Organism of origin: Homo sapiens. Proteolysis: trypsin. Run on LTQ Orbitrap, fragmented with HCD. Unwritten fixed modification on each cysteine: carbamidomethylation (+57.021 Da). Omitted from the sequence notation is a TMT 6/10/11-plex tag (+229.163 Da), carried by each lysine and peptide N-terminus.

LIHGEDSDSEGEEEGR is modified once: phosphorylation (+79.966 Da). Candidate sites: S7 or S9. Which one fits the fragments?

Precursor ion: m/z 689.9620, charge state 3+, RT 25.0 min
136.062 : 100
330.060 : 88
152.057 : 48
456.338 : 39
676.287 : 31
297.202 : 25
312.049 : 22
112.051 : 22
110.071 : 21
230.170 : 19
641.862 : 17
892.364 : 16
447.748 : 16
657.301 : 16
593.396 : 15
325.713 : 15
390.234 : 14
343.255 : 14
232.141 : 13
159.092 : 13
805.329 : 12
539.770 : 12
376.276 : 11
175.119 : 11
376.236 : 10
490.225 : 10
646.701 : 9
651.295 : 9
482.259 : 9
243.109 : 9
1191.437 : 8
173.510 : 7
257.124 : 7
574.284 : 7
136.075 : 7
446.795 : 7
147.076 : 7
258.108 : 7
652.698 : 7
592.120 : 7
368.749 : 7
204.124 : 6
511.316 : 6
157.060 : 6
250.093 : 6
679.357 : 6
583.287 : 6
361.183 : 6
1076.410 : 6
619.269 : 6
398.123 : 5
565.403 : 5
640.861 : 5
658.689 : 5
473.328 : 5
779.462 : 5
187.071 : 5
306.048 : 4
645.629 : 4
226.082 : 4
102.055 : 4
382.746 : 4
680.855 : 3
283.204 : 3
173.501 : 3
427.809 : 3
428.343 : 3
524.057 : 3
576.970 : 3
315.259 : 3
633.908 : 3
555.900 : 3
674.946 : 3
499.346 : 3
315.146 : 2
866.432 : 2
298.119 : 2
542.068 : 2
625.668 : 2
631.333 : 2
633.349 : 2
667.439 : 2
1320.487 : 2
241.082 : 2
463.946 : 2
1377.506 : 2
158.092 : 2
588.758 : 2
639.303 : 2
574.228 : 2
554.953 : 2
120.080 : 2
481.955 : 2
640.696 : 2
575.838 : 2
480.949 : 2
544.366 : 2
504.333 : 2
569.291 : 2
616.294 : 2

b(8) 2+ at 588.758 and y(8) at 892.364 will fit S7 but will not fit S9. The answer is S7, corresponding to LIHGEDS(+79.97)DSEGEEEGR.

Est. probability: 99%
Annotation: {"immonium E": 102.055, "immonium H": 110.071, "y(1)-NH3": 158.092, "y(1)": 175.119, "cleaved tag": 230.170, "y(2)": 232.141, "b(3) 2+": 297.202, "a(1)": 315.259, "b(4) 2+": 325.713, "b(1)": 343.255, "y(3)": 361.183, "b(5) 2+": 390.234, "a(2)": 428.343, "b(6) 2+": 447.748, "b(2)": 456.338, "b(7)-H3PO4 2+": 482.259, "y(4)": 490.225, "b(8)-H3PO4 2+": 539.770, "a(3)": 565.403, "b(9)-H3PO4 2+": 583.287, "b(8) 2+": 588.758, "b(3)": 593.396, "y(5)": 619.269, "precursor-H3PO4 3+": 657.301, "y(6)": 676.287, "b(5)": 779.462, "y(7)": 805.329, "y(8)": 892.364, "y(10)-H3PO4": 1076.410, "y(11)-H3PO4": 1191.437, "y(12)-H3PO4": 1320.487, "y(13)-H3PO4": 1377.506}